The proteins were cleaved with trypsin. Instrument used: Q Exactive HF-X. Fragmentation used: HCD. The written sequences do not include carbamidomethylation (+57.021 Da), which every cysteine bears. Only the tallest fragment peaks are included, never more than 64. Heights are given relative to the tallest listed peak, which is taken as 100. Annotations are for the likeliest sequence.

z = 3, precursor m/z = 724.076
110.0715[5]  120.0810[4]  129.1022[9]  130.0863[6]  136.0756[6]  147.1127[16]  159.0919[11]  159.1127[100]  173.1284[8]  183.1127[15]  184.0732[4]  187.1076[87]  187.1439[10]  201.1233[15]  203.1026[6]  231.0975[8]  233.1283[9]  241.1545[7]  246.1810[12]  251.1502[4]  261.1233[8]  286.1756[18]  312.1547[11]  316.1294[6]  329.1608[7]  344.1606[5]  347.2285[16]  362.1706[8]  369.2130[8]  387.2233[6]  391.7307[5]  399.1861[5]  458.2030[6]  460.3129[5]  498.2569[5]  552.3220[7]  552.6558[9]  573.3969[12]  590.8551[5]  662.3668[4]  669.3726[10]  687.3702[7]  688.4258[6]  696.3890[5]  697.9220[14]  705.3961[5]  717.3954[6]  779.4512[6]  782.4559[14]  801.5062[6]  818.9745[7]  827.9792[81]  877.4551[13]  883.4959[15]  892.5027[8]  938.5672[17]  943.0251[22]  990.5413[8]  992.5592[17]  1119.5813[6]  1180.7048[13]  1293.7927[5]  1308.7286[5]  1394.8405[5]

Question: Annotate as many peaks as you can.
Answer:
  159.11 a(2)+
  187.11 b(2)+
  827.98 y(13)++
  943.03 y(15)++
  286.18 b(3)+
  992.56 y(16)++
  938.57 y(8)+
  347.23 y(3)+
  147.11 y(1)+
  183.11 internal VT-H2O
  201.12 internal VT
  883.50 y(14)-H2O++
  697.92 y(11)++
  1180.70 y(9)+
  573.40 y(5)+
  246.18 y(2)+
  233.13 internal PY-CO
  129.10 y(1)-H2O+
  173.13 internal VT-CO
  231.10 internal TE
  892.50 y(14)++
  369.21 b(4)-H2O+
  362.17 internal PYT
  261.12 internal PY
  818.97 y(13)-H2O++
  688.43 y(6)+
  203.10 internal TE-CO
  136.08 Y immonium
  387.22 b(4)+
  130.09 y(1)-NH3+
  801.51 y(7)+
  779.45 y(12)++
  717.40 internal PYTIK(gg)
  344.16 internal PYT-H2O
  498.26 b(5)-H2O+
  590.86 y(9)++
  1293.79 y(10)+
  1394.84 y(11)+
  110.07 H immonium
  460.31 y(4)+
  251.15 internal HL

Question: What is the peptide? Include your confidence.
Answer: SVVTEPYTIK(gg)HLDLLTVK
Confidence in the match: 0.99
Not ruled out: none found